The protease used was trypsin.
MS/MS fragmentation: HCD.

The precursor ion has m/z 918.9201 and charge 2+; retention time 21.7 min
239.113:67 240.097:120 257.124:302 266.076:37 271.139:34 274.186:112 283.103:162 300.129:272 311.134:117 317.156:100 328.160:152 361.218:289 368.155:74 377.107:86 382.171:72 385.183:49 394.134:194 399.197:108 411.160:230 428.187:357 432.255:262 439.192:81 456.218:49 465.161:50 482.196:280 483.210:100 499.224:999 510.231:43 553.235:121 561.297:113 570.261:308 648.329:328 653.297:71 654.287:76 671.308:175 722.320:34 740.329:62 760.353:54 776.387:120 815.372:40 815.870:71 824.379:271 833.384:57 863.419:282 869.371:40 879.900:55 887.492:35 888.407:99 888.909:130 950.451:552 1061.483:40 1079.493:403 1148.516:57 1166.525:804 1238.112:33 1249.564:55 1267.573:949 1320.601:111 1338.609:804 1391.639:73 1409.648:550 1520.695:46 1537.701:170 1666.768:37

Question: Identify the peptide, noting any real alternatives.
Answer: (carb)-QQQAATSESSQSEASVR, probability 99%

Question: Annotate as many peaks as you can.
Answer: int QQ 257.12, int QAA 271.14, y2 274.19, b2-NH3 283.10, b2 300.13, int QQA 328.16, y3 361.22, int QQAA 399.20, b3-NH3 411.16, b3 428.19, y4 432.26, b4-NH3 482.20, b4 499.22, b5-NH3 553.24, y5 561.30, b5 570.26, y6 648.33, b6-H2O 653.30, b6-NH3 654.29, b6 671.31, b7-H2O 740.33, y15-H2O²⁺ 760.35, y7 776.39, y16-H2O²⁺ 824.38, y16²⁺ 833.38, y8 863.42, b8-H2O 869.37, y9 950.45, y10-H2O 1061.48, y10 1079.49, y11-H2O 1148.52, y11 1166.53, y12-H2O 1249.56, y12 1267.57, y13-H2O 1320.60, y13 1338.61, y14-H2O 1391.64, y14 1409.65, y15 1537.70

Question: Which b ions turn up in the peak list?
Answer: b2, b3, b4, b5 and b6.

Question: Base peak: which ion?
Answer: The ion b4 accounts for m/z 499.224: the first 4 residues (QQQA), charge 1+.

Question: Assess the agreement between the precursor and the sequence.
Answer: The calculated m/z comes out at 918.9196, for an error of +0.6 ppm.